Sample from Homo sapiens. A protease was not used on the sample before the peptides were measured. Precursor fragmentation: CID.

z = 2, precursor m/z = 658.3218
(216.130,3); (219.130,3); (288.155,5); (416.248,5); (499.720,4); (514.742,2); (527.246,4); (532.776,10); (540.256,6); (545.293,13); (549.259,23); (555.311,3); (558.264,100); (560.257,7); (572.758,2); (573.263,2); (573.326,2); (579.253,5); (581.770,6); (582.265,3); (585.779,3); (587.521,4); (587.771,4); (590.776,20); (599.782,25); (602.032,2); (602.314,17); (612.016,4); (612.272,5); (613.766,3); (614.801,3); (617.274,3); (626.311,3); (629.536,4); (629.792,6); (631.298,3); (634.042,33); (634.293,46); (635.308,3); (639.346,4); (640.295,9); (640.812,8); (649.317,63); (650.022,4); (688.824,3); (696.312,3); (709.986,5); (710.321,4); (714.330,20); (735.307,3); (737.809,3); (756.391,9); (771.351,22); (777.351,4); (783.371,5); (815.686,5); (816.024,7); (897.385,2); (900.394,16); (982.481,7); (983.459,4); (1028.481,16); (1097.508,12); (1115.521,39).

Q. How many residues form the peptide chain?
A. Its length is 13 residues.

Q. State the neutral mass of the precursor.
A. Multiplying (m/z − 1.00728) by 2 gives a neutral mass of 1314.629 Da.

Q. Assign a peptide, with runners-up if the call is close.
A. SLSKEGPGPEDTV (confidence 0.99)

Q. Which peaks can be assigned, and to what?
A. b3+ (288.155) | b4+ (416.248) | b11-H2O++ (540.256) | b5+ (545.293) | b11++ (549.259) | y11++ (558.264) | y5+ (560.257) | b12-H2O++ (590.776) | b12++ (599.782) | b6+ (602.314) | y12++ (614.801) | y6+ (617.274) | prec-H2O++ (649.317) | y7-H2O+ (696.312) | y7+ (714.330) | b8+ (756.391) | y8+ (771.351) | y9+ (900.394) | b10+ (982.481) | y10+ (1028.481) | b11+ (1097.508) | y11+ (1115.521)